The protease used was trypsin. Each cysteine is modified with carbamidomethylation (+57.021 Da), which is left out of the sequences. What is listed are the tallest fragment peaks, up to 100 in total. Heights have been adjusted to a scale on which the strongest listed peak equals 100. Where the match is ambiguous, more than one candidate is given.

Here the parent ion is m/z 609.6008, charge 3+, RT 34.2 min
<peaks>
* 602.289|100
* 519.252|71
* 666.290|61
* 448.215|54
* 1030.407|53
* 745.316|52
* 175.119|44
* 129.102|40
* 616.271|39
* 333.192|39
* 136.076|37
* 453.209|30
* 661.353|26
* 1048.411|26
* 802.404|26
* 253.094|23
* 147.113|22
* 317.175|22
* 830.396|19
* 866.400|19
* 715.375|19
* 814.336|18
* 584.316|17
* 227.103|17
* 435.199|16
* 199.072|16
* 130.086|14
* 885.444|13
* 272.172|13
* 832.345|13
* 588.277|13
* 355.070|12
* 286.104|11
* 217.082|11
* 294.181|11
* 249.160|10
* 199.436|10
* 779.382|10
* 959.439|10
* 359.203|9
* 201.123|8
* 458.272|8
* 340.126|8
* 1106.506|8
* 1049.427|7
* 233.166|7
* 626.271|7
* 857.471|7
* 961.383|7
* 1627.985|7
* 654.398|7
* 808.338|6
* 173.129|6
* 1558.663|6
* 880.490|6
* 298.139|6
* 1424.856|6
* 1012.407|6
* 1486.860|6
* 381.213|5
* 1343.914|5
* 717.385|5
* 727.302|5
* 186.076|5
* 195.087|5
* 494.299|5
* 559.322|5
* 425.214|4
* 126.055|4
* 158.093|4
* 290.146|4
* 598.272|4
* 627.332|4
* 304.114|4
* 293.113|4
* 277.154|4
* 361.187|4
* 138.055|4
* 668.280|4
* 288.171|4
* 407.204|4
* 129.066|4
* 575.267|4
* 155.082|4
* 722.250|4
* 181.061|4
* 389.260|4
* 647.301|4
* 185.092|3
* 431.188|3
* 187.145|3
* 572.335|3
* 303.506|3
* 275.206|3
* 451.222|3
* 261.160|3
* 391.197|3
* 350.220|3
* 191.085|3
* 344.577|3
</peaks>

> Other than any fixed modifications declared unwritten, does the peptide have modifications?
Yes, the peptide has oxidation on M11.

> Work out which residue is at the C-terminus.
Arginine (R)

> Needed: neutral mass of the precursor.
With 1.00728 as the proton mass, (m/z − 1.00728) × 3 = 1825.781 Da.

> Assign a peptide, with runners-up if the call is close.
HDSLYESESIM(ox)AGTDR
Estimated confidence: 99%
Also possible: none found

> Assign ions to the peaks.
129.066 → internal-AG
136.076 → imm Y
158.093 → y1-NH3
173.129 → internal-SL-CO
175.119 → y1
199.072 → internal-ES-H2O
201.123 → internal-SL
217.082 → internal-ES
249.160 → internal-LY-CO
253.094 → b2
277.154 → internal-LY
286.104 → internal-SES-H2O
290.146 → y2
293.113 → internal-YE
304.114 → internal-SES
340.126 → b3
391.197 → y3
425.214 → a4
431.188 → y4-NH3
435.199 → b4-H2O
448.215 → y4
453.209 → b4
519.252 → y5
588.277 → a5
598.272 → b5-H2O
602.289 → y6-CH4SO
616.271 → b5
666.290 → y6
715.375 → y7-CH4SO
727.302 → b6-H2O
745.316 → b6
779.382 → y7
802.404 → y8-CH4SO
814.336 → b7-H2O
832.345 → b7
866.400 → y8
961.383 → b8
1030.407 → b9-H2O
1048.411 → b9

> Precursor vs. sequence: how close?
Expected m/z 609.6002; deviation +0.9 ppm.

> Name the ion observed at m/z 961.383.
The identity of the m/z 961.383 peak is b8: the first 8 residues (HDSLYESE), charge 1+.

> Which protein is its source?
ATP-dependent 6-phosphofructokinase (PFK, Q27778), residues 765 to 780; the same sequence is also encoded elsewhere (other genes: 2).

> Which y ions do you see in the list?
y1, y2, y3, y4, y5, y6, y7 and y8.